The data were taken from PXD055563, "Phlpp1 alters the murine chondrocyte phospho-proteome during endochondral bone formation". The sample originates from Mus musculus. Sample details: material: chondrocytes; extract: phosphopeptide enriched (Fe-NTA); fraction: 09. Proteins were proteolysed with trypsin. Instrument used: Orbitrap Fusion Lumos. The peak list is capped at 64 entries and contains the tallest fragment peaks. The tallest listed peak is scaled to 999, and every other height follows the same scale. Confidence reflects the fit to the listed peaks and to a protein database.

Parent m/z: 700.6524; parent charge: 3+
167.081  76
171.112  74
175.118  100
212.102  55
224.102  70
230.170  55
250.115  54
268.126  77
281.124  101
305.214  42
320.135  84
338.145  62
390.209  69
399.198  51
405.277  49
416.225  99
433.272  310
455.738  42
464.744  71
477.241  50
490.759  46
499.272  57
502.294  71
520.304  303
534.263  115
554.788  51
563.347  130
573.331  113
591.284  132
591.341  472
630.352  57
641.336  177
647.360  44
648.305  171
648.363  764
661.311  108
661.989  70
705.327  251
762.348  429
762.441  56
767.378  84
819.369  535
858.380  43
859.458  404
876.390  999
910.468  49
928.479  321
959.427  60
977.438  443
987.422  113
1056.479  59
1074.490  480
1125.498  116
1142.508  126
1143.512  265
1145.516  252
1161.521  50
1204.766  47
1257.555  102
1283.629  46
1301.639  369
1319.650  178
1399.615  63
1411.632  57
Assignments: y1 +R = 175.118 | y4 +GGT = 390.209 | y5 +S = 477.241 | y6 +G = 534.263 | y7 +G = 591.284 | y8 +G = 648.305 | y9 +G = 705.327 | y10 +G = 762.348 | y11 +G = 819.369 | y12 +G = 876.390 | y13 +T = 977.438 | y14 +P = 1074.490 | b1 +(+304.21)-Q = 433.272 | b2 +S = 520.304 | b3 +A = 591.341 | b4 +G = 648.363 | b6 +PN = 859.458 | y12-H2O = 858.380 | y13-H2O = 959.427 | y14-H2O = 1056.479 | y15-H3PO4 = 1143.512 | y16-H3PO4 = 1257.555 | y18-H3PO4 = 1411.632 | b2-H2O = 502.294 | b3-H2O = 573.331 | b4-H2O = 630.352 | b7-H3PO4 = 928.479 | a1 = 405.277 | a3 = 563.347 | internal PN = 212.102 | tag ion = 305.214
Peptide matches:
- (+304.21)-QSAGPNS(+79.97)PTGGGGGGGSGGTR (prob. 0.99)
Calculated mass: 2098.9354 Da
Intensity explained: 71%
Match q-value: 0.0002
Source protein: Zinc finger SWIM domain-containing protein 8 (Zswim8, Q3UHH1)
Location: 47-67
Organism: Mus musculus
Precursor neutral mass: 2098.935 Da
Residues whose order the peaks leave open: P5-N6, G18-T20